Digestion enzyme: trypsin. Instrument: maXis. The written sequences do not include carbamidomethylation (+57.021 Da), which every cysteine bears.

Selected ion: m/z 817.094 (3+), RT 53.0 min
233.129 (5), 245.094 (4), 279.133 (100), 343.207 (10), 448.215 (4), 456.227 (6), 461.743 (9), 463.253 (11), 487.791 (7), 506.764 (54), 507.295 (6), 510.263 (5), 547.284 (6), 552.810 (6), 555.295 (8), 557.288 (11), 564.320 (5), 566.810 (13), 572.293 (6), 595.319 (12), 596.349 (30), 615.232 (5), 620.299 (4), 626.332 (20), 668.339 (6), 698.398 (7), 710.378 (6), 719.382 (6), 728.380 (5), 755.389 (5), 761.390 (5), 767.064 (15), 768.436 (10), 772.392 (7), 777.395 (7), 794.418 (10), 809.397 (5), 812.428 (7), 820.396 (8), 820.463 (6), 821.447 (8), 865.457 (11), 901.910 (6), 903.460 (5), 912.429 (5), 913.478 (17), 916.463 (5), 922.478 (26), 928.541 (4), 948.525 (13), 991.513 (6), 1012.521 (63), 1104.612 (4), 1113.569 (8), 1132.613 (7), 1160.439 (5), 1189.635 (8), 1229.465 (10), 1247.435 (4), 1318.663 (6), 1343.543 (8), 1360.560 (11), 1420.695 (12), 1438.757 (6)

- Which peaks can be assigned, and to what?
  y3 at 343.207, y6 at 596.349, y8 at 768.436, y10 at 1012.521, y10++ at 506.764, y11 at 1113.569, y11++ at 557.288, b4 at 456.227, b5 at 555.295, b6 at 626.332, b8 at 794.418, b9 at 865.457, b10 at 922.478, b12 at 1132.613, b13 at 1189.635, y10-CH4SO at 948.525, y15-H2O++ at 755.389, b8-NH3 at 777.395, a12 at 1104.612, int. PM[Oxidation] at 245.094, int. PAAGPI at 507.295

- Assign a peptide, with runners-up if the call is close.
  {"MPQVVAPAAGPIGFTPM[Oxidation]ATPGVAPR": "98%"}